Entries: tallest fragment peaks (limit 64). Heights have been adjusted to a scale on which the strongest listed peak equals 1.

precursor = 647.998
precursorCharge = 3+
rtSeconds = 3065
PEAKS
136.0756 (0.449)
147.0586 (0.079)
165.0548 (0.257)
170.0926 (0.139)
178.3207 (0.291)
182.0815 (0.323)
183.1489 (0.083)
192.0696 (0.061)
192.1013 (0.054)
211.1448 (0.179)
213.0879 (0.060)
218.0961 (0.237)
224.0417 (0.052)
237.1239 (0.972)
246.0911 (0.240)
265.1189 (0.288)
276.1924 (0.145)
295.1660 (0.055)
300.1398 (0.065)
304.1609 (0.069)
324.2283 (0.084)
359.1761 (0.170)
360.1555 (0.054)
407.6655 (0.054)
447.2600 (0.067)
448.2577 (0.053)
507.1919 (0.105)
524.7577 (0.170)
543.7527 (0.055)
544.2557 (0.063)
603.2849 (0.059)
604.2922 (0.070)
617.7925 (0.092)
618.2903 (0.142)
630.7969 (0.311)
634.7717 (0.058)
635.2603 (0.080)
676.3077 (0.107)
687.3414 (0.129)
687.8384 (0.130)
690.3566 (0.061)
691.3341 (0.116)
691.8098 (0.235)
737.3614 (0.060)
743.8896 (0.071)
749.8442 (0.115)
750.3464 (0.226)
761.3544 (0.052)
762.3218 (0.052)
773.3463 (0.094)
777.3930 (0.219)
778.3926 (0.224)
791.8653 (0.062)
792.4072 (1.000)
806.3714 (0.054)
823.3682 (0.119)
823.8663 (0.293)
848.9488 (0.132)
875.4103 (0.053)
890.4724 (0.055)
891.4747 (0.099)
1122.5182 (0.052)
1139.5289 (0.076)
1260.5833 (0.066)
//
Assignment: NMLPLLPDSEGSVREER, 0.90
Elemental formula: C81H136N24O29S
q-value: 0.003
Specificity: one end was not made by the enzyme
Residues the ladder does not order: N1-M2, P7-D8, S9-E15, E16-R17
Fragment annotation:
ion	m/z
a2	218.0961
b2	246.0911
y2	304.1609
internal LPL	324.2283
b3	359.1761
y9^2+	524.7577
y11^2+	630.7969
y12^2+	687.3414
y12^2+ M+1	687.8384
y13^2+	743.8896
y14^2+	792.4072
y15^2+	848.9488
y11	1260.5833

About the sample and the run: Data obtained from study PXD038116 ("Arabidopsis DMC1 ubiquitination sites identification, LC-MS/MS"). Recorded for this sample: organism: Arabidopsis thaliana; material: recombinant DMC1 protein purified from Escherichia coli; treatment: in vitro ubiquitination assay. The protein sample was treated with trypsin for digestion. Tandem mass spectra were obtained on Orbitrap Fusion Lumos.